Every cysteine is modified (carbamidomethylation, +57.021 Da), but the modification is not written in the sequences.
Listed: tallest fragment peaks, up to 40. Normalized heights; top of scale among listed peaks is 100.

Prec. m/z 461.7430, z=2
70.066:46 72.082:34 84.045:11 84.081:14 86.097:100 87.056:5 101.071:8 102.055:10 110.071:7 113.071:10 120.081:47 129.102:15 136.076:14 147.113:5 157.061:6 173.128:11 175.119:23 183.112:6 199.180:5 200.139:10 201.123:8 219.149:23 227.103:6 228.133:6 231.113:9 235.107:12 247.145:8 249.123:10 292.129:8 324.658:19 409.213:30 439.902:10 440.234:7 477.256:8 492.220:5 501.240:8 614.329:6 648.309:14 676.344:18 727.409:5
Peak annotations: 175.12: y1, 492.22: y4, 676.34: y6, 247.15: b2, 219.15: a2, 72.08: V immonium, 86.10: L/I immonium, 120.08: F immonium
Possible peptides:
  FVALMADR (0.85)
PTMs: none
Theoretical neutral mass: 921.4742 Da
Precursor error: -3.0 ppm
Explained intensity: 42%
Cleavages seen: 3 of 7
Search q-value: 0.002
Measured neutral mass: 921.471 Da
Order not fixed by the main ion series: F1-V2, A3-L4, M5-D7

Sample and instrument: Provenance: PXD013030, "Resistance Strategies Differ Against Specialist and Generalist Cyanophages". Conditions of this sample: organism: Synechococcus; treatment: uninfected. Proteins were proteolysed with trypsin. Fragmentation by HCD; spectra measured on Q Exactive.